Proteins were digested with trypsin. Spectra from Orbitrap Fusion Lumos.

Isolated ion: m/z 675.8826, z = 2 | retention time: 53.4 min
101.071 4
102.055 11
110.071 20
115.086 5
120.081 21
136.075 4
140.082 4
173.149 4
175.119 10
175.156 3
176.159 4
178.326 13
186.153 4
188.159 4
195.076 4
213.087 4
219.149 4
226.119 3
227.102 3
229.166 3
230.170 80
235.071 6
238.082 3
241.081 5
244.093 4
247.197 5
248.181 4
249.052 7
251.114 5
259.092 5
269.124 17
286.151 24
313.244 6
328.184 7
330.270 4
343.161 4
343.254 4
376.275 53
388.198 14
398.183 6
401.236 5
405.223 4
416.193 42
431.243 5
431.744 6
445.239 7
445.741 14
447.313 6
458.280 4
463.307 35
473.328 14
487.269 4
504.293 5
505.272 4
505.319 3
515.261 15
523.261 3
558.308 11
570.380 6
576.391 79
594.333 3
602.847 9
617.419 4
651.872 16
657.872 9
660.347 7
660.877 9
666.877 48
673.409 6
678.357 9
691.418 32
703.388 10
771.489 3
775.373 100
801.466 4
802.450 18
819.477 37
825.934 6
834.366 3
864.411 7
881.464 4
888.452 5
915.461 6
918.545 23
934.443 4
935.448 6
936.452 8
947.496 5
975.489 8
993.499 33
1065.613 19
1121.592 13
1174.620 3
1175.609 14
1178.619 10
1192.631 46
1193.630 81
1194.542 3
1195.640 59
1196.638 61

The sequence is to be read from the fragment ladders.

The neutral mass calculated from the precursor m/z 675.8826 and charge 2+ is 1349.751 Da.

From the C-terminus, the y series, with water plus one proton (19.018) as its origin:
y1 376.275: +357.257 = K(+229.16)
y2 463.307: +87.032 = S
y3 576.391: +113.084 = L/I
y4 691.418: +115.027 = D
y5 819.477: +128.059 = Q
y6 918.545: +99.068 = V
y7 1065.613: +147.068 = F
Gap between the last y ion and the whole peptide (MH+): 285.14 = a gap (could be E + R, or V + W, in either order)

Series: b; read from: N-terminus; start: a proton (1.007):
b2 286.151: +285.144 = a gap (could be E + R, or V + W, in either order)
b ion 660.347: +374.196 = an unassigned stretch
b ion 775.373: +115.026 = D
b ion 888.452: +113.079 = L/I
b ion 975.489: +87.037 = S
What is left from the last b ion to MH+ less water: 357.26 = K(+229.16)

Partial sequence: (285.144 Da)FVQDLSK[TMT6plex]. Any L could be I.

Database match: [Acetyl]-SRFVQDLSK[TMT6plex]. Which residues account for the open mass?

- [Acetyl]-SR: calculated 285.144, observed 285.144
Calculated mass 1349.751 Da; observed 1349.751 Da.

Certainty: confident, 99%
Fragment ions: 101.071: imm Q, 102.055: a1, 120.081: imm F, 230.170: intact tag, 244.093: internal QD, 269.124: b2-NH3, 286.151: b2, 343.161: internal VQD, 376.275: y1, 401.236: y5-H2O 2+, 405.223: a3, 416.193: b3-NH3, 463.307: y2, 515.261: b4-NH3, 576.391: y3, 602.847: y8-NH3 2+, 660.347: b5, 666.877: precursor-H2O 2+, 673.409: y4-H2O, 691.418: y4, 775.373: b6, 801.466: y5-H2O, 802.450: y5-NH3, 819.477: y5, 888.452: b7, 918.545: y6, 947.496: a8, 975.489: b8, 1065.613: y7